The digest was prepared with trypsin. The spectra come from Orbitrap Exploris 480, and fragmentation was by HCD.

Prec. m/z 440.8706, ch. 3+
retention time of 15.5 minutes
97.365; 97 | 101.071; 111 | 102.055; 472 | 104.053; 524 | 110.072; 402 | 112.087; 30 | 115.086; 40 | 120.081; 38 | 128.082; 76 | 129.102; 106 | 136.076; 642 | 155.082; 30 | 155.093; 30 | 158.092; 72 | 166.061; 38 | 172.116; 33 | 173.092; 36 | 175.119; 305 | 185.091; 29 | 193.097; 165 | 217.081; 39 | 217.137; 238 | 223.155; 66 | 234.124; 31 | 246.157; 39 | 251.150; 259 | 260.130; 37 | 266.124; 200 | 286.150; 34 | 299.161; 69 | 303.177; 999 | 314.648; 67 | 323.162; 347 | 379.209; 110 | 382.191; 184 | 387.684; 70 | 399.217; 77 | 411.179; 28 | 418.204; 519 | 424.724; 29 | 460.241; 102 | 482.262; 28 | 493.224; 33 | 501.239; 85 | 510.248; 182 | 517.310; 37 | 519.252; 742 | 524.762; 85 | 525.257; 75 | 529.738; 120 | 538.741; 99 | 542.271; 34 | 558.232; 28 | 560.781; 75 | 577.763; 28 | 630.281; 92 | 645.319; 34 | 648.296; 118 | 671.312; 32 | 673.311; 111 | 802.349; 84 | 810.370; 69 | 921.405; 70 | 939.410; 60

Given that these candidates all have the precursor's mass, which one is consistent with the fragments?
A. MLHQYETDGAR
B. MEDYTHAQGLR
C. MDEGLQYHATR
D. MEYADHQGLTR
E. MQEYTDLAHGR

Pick A, MLHQYETDGAR.

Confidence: confident
Assigned peaks:
Imm-Q	101.071
Imm-E	102.055
Imm-M	104.053
Imm-H	110.072
Imm-R-NH3	112.087
Imm-Y	136.076
y1-NH3	158.092
y1	175.119
internal TD	217.081
a2	217.137
internal LH-CO	223.155
y2	246.157
internal LH	251.150
y5++	260.130
internal HQ	266.124
y3-NH3	286.150
y3	303.177
internal LHQ	379.209
b3	382.191
y4	418.204
b4-NH3	493.224
y5-H2O	501.239
b4	510.248
y5	519.252
y9-H2O++	529.738
y9++	538.741
internal LHQY	542.271
internal HQYE	558.232
y6-H2O	630.281
a5	645.319
y6	648.296
b5	673.311
b6	802.349
y8-H2O	921.405
y8	939.410